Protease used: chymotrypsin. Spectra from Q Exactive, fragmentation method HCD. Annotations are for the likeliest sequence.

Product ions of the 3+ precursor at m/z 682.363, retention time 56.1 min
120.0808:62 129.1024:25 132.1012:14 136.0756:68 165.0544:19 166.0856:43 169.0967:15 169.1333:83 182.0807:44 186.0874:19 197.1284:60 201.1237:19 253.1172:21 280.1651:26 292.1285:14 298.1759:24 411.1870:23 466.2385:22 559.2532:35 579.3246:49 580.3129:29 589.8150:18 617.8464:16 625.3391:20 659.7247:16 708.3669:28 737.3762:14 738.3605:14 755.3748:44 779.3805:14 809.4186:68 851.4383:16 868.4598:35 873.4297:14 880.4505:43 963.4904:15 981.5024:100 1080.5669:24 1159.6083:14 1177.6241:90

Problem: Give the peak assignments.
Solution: y1 = 182.0807 | y3 = 466.2385 | y4 = 579.3246 | y5 = 708.3669 | y6 = 809.4186 | y7 = 880.4505 | y8 = 981.5024 | y9 = 1080.5669 | y10 = 1177.6241 | b5 = 559.2532 | b7 = 755.3748 | b8 = 868.4598 | y2-H2O = 292.1285 | y8-H2O = 963.4904 | y10-H2O = 1159.6083 | y10-H2O++ = 580.3129 | b4-NH3 = 411.1870 | b8-NH3 = 851.4383 | int. PV-CO = 169.1333 | int. PV = 197.1284 | int. VT = 201.1237 | int. PVT-H2O = 280.1651 | int. PVT = 298.1759 | imm. Y = 136.0756

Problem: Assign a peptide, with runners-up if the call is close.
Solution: QALDMPVLPVTATEIRQY
Match probability: 0.99

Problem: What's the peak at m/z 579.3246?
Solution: At m/z 579.3246: y4, corresponding to the last 4 residues (IRQY), charge 1+.

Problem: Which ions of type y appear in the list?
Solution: y1, y3, y4, y5, y6, y7, y8, y9 and y10.